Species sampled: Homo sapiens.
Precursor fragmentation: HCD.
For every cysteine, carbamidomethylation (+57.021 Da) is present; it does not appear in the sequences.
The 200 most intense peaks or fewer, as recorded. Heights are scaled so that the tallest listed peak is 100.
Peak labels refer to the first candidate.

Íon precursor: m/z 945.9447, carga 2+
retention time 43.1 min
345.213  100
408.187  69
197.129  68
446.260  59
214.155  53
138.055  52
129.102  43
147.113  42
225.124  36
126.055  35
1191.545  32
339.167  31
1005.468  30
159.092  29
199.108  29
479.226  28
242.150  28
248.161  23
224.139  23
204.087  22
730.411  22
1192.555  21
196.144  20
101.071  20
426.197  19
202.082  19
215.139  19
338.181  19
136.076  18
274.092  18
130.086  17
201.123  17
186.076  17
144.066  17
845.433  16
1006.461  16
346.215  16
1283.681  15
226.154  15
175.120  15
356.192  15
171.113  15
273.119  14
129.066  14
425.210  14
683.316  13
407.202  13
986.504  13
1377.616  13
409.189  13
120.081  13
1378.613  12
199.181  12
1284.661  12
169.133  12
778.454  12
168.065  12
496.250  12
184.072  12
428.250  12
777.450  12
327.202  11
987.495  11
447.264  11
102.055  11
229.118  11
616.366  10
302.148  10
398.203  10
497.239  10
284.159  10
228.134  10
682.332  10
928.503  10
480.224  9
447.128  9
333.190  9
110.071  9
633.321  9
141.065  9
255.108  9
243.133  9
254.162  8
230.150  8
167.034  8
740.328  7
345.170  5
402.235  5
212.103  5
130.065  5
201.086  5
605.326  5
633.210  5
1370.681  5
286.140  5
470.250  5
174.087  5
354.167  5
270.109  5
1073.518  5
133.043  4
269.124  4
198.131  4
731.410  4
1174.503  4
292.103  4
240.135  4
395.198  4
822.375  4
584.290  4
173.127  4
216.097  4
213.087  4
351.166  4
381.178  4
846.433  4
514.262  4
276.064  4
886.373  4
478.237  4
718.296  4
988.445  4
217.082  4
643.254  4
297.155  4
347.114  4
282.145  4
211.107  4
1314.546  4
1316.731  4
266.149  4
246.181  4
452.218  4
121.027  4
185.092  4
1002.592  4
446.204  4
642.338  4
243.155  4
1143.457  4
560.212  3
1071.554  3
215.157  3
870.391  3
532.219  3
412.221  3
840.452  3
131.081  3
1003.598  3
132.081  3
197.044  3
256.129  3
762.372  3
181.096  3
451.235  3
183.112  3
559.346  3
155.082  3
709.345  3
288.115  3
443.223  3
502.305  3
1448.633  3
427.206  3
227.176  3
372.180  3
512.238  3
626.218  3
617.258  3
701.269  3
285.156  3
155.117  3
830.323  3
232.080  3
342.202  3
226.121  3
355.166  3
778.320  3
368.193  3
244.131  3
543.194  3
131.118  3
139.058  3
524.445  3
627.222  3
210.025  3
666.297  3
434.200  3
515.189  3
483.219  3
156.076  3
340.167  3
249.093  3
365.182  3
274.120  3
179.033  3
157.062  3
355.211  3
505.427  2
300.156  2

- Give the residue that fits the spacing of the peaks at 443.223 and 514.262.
  The interval measures 71.039 and matches alanine (A), residue mass 71.037.

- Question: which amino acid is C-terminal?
  That is lysine (K).

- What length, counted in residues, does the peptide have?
  16 residues.

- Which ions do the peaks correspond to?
  y1 147.113
y2 248.161
y3 345.213
y4 446.260
y5 559.346
y6 616.366
y7 730.411
y8 845.433
y9 1005.468
y10 1191.545
y11 1377.616
b2 242.150
b3 356.192
b4 443.223
b5 514.262
y1-H2O 129.102
y1-NH3 130.086
y2-H2O 230.150
y3-H2O 327.202
y4-H2O 428.250
y9-NH3 988.445
b2-H2O 224.139
b2-NH3 225.124
b3-H2O 338.181
b3-NH3 339.167
b4-H2O 425.210
b4-NH3 426.197
b5-H2O 496.250
b5-NH3 497.239
b6-H2O 682.332
b6-NH3 683.316
b9-H2O 1143.457
a1 101.071
a2 214.155
int GI 171.113
int NS-CO 174.087
int TP-H2O 181.096
int NS-H2O 184.072
int IT-H2O 197.129
int TP 199.108
int NS 202.082
int IT 215.139
int LN 228.134
int NSA-H2O 255.108
int NSA 273.119
int CD 276.064
int TPT-H2O 282.145
int NGI 285.156
int TPT 300.156
int WC 347.114
int CDNG 447.128
immonium C(cam) 133.043
immonium W 159.092
int IT-H2O isotope 198.131
a2 isotope 215.157
b2 isotope 243.155
int NSA isotope 274.120
b3-NH3 isotope 340.167
y3 isotope 346.215
y4 isotope 447.264
y7 isotope 731.410
y8 isotope 846.433
y10 isotope 1192.555
y11 isotope 1378.613

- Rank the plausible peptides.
  QLNSAWWCDNGITPTK
Probability: 99%
Alternative assignments: none

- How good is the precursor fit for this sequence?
  The computed m/z is 945.9438; the error is therefore +1.0 ppm.